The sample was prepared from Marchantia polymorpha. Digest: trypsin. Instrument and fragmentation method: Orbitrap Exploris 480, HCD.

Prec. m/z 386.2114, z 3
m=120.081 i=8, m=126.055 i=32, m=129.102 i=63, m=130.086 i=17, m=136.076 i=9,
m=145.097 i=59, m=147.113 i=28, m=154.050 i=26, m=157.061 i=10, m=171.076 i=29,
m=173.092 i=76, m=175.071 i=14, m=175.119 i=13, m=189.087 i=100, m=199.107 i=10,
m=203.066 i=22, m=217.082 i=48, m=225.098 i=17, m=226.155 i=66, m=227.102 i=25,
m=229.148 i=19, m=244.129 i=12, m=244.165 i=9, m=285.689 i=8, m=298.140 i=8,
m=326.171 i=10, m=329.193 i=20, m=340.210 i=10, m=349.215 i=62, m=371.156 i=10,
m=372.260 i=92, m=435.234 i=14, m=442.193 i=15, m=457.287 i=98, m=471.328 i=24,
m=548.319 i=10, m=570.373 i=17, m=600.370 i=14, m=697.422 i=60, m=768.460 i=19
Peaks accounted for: 129.102: y1-H2O | 130.086: y1-NH3 | 145.097: int. TA-CO | 147.113: y1 | 173.092: int. TA | 189.087: a2 | 199.107: int. PE-CO | 217.082: b2 | 226.155: int. PK | 227.102: int. PE | 244.129: int. TAA | 298.140: int. APE | 326.171: int. PEV | 340.210: y6-H2O++ | 349.215: y6++ | 371.156: b4-H2O | 372.260: y3 | 442.193: b5-H2O | 471.328: y4 | 600.370: y5 | 697.422: y6 | 768.460: y7
Matches:
* SETAAPEVPKK (confidence 99%)
Monoisotopic mass: 1155.6136 Da
Explained intensity: 69%
Cleavages seen: 7 of 10
From protein: Ribosomal protein L19 (AXG93_1062s1260, A0A176W4P0)
Taxon: Marchantia polymorpha
Observed mass: 1155.612 Da